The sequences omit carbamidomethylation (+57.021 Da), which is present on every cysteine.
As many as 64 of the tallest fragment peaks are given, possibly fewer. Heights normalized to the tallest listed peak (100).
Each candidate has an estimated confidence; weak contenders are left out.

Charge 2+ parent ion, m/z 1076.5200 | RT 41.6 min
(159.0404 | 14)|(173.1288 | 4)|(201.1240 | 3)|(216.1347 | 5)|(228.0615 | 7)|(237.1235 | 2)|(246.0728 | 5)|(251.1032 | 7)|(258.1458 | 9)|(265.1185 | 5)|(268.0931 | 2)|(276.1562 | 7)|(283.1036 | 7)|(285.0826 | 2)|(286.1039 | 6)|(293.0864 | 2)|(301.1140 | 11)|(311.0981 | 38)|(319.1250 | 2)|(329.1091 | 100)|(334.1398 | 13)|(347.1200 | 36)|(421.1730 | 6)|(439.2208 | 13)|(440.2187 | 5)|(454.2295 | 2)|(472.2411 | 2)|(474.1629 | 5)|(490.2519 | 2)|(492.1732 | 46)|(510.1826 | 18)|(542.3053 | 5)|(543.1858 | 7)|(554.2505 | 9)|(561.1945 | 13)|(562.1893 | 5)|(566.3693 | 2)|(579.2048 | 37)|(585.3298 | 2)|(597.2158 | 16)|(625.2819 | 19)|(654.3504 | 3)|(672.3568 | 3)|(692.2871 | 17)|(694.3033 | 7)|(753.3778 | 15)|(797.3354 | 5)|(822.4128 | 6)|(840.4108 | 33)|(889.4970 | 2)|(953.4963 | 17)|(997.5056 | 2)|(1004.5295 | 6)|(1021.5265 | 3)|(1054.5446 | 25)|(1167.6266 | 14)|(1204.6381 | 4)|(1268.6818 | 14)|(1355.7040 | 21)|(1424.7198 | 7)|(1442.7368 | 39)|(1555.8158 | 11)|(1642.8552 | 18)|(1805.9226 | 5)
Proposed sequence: [+43.0058]-DSTYSLSSTLTLSKADYEK
Confidence: near certain, 99%
Also possible: none in contention
Modified residues: carbamylation on the N-terminus
Calculated monoisotopic mass: 2151.0219 Da
Precursor error: +1.6 ppm
Matched intensity: 78%
Precursor neutral mass: 2151.025 Da
Order not fixed by the main ion series: E18-K19
Fragment ions:
* 276.1562 = y2
* 439.2208 = y3
* 554.2505 = y4
* 625.2819 = y5
* 753.3778 = y6
* 840.4108 = y7
* 953.4963 = y8
* 1054.5446 = y9
* 1167.6266 = y10
* 1268.6818 = y11
* 1355.7040 = y12
* 1442.7368 = y13
* 1555.8158 = y14
* 1642.8552 = y15
* 1805.9226 = y16
* 997.5056 = y18^2
* 159.0404 = b1
* 246.0728 = b2
* 347.1200 = b3
* 510.1826 = b4
* 597.2158 = b5
* 797.3354 = b7
* 258.1458 = y2-H2O
* 1424.7198 = y13-H2O
* 228.0615 = b2-H2O
* 329.1091 = b3-H2O
* 492.1732 = b4-H2O
* 579.2048 = b5-H2O
* 692.2871 = b6-H2O
* 319.1250 = a3
* 173.1288 = int SL-CO
* 201.1240 = int SL
* 216.1347 = int SK
* 237.1235 = int TY-CO
* 251.1032 = int YS
* 265.1185 = int TY

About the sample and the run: In terms of species, the sample is from Homo sapiens. Experimental condition: material: lung tissue; clinical group: lung squamous cell carcinoma tumor; method: label-free LC-MS/MS, Q Exactive, basic reversed-phase fractionation; fraction: bRPLC fraction 06. The proteins underwent trypsin digestion. Fragmentation: HCD.